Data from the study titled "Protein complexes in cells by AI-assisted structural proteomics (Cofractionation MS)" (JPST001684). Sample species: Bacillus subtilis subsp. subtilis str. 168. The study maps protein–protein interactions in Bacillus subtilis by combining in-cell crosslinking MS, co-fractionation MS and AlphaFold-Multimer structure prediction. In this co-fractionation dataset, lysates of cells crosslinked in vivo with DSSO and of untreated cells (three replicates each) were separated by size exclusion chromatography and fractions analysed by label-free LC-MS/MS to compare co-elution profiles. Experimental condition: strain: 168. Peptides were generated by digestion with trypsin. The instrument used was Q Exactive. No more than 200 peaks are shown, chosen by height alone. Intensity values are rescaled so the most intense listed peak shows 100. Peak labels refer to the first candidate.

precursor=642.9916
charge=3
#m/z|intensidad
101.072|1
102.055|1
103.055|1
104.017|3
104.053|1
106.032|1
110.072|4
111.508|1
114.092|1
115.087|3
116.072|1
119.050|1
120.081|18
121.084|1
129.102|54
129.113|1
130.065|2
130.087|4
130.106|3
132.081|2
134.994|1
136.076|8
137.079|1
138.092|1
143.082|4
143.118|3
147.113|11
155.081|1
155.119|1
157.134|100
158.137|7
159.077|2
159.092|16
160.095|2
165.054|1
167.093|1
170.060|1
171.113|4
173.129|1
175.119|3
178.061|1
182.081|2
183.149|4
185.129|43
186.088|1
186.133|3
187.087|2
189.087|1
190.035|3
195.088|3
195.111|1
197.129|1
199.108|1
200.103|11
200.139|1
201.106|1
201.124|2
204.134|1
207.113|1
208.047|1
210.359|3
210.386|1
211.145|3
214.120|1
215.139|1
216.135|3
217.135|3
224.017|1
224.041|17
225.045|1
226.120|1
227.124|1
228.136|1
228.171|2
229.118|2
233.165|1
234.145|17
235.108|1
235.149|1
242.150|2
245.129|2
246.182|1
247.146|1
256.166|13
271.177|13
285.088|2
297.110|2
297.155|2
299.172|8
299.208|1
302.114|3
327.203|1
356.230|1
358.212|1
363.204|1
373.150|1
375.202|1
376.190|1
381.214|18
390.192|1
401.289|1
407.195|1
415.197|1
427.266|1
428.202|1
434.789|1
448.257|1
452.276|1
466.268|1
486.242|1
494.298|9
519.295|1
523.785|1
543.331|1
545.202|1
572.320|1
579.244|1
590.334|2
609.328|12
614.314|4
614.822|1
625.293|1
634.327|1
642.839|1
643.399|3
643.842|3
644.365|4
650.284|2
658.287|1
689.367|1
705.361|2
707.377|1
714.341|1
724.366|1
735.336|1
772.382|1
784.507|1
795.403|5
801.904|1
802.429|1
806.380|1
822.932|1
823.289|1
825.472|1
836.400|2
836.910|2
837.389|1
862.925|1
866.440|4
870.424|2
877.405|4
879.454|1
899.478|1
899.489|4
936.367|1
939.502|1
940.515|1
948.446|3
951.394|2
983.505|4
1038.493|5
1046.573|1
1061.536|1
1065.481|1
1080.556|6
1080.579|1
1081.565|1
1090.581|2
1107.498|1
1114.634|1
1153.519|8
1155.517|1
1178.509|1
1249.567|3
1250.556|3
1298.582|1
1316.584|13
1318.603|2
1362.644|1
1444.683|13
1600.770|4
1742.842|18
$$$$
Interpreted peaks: 115.087 internal AA-CO, 120.081 imm. F, 121.084 imm. F 13C, 129.102 y1-H2O, 130.087 y1-NH3, 136.076 imm. Y, 137.079 imm. Y 13C, 143.082 internal AA, 147.113 y1, 157.134 a2, 158.137 a2 13C, 159.092 imm. W, 160.095 imm. W 13C, 185.129 b2, 186.133 b2 13C, 200.103 internal AAG, 201.106 internal AAG 13C, 201.124 internal DI-CO, 207.113 internal FS-CO, 216.135 y2-H2O, 228.136 internal AGV, 228.171 a3, 229.118 internal DI, 234.145 y2, 235.108 internal FS, 235.149 y2 13C, 256.166 b3, 299.172 internal AAGV, 299.208 a4, 302.114 internal WD, 327.203 b4, 356.230 internal AGVK, 363.204 y3-H2O, 373.150 internal DAW, 376.190 internal DIF, 381.214 y3, 407.195 internal KYD, 415.197 internal WDI, 448.257 internal GVKY, 494.298 y4, 609.328 y5, 650.284 y11-NH3^2, 772.382 y13^2, 795.403 y6, 836.400 y15^2, 862.925 y16-H2O^2, 866.440 y7, 1038.493 y9, 1061.536 b11, 1153.519 y10, 1298.582 y11-H2O, 1316.584 y11, 1444.683 y12, 1600.770 y14, 1742.842 y16
Leading candidate: AIAAGVKYDGDAWDIFSK (confidence 99%)
Elemental formula: C89H131N21O27; Theoretical neutral mass: 1925.9523 Da; Mass error: +0.3 ppm; Neutral mass: 1925.953 Da; Order taken from the database: A1-I2, G10-D11